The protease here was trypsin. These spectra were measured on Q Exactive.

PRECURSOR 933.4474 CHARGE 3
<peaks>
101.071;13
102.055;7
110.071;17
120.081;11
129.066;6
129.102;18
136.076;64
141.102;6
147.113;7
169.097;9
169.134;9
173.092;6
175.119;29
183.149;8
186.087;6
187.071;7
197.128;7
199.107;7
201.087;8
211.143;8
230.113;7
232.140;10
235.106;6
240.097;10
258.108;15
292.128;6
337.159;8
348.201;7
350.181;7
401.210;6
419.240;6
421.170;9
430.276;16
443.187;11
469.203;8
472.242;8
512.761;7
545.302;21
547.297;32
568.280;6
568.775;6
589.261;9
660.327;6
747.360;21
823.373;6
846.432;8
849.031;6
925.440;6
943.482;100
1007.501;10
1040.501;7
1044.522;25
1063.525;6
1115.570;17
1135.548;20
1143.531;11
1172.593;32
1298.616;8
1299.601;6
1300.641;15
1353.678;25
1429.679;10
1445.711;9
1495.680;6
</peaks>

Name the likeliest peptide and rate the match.
PIHAQPAYEQYAEGAGATPVSDDLAAR, firm

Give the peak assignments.
101.071 (imm(Q)) | 102.055 (imm(E)) | 110.071 (imm(H)) | 129.066 (int. GA) | 136.076 (imm(Y)) | 141.102 (int. PA-CO) | 169.097 (int. PA) | 169.134 (int. PV-CO) | 173.092 (int. AT) | 175.119 (y1) | 183.149 (a2) | 186.087 (int. GAG) | 187.071 (int. EG) | 197.128 (int. PV) | 199.107 (int. TP) | 201.087 (int. AE) | 211.143 (b2) | 230.113 (int. GAT) | 235.106 (int. AY) | 240.097 (int. EQ-H2O) | 258.108 (int. EQ) | 292.128 (int. QY) | 337.159 (int. HAQ) | 348.201 (b3) | 419.240 (b4) | 421.170 (int. YEQ) | 430.276 (y4) | 472.242 (y9²⁺) | 545.302 (y5) | 547.297 (b5) | 568.280 (b10²⁺) | 589.261 (int. PAYEQ) | 660.327 (y6) | 747.360 (y7) | 846.432 (y8) | 943.482 (y9) | 1007.501 (b9) | 1044.522 (y10) | 1115.570 (y11) | 1135.548 (b10) | 1172.593 (y12) | 1298.616 (b11) | 1300.641 (y14) | 1429.679 (y15)

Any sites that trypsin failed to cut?
Count: 0.

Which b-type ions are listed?
b2, b3, b4, b5, b9, b10 and b11.